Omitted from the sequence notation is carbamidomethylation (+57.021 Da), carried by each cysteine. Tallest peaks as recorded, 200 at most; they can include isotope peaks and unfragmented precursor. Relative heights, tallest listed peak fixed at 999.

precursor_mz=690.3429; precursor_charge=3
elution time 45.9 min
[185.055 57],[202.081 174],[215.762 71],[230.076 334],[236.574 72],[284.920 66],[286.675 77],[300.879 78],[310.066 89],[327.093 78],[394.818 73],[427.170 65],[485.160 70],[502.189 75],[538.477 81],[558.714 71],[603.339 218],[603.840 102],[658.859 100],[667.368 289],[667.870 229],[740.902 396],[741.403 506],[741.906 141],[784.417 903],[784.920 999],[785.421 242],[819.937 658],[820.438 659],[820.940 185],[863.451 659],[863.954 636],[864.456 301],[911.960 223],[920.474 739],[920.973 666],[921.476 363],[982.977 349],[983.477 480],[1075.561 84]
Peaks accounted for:
a_2	202.081
b_2	230.076
b_3-NH3	327.093
b_5-NH3	485.160
b_5	502.189
y_10²⁺	603.339
y_10²⁺ 13C	603.840
y_11-NH3²⁺	658.859
y_11²⁺	667.368
y_11²⁺ 13C	667.870
y_12²⁺	740.902
y_12²⁺ 13C	741.403
y_12²⁺ 13C2	741.906
y_13²⁺	784.417
y_13²⁺ 13C	784.920
y_13²⁺ 13C2	785.421
y_14²⁺	819.937
y_14²⁺ 13C	820.438
y_14²⁺ 13C2	820.940
y_15²⁺	863.451
y_15²⁺ 13C	863.954
y_15²⁺ 13C2	864.456
y_16-NH3²⁺	911.960
y_16²⁺	920.474
y_16²⁺ 13C	920.973
y_16²⁺ 13C2	921.476
y_9-NH3	1075.561
Call: NDNSASFQLTSALNRFQR, 90%
Elemental formula: C87H137N29O30
Calculated mass: 2068.0086 Da
Precursor error: -0.8 ppm
From protein: UPF0182 protein MSMEG_1959/MSMEI_1915 (MSMEG_1959, A0QTT7)
Residues: 757-774
Species: Mycolicibacterium smegmatis
Order taken from the database: N1-D2, L9-R18

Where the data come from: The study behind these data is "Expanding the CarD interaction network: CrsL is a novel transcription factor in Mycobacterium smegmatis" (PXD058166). Biological source: Mycolicibacterium smegmatis. The sample: material: cells; genotype: wild type (untagged); time: stationary phase (24 h); medium: Middlebrook 7H9 with 0.2% glycerol and 0.05% Tween 80; extract: anti-FLAG immunoprecipitation eluate. Digest: trypsin. The spectra come from Orbitrap Fusion Lumos, and fragmentation was by HCD.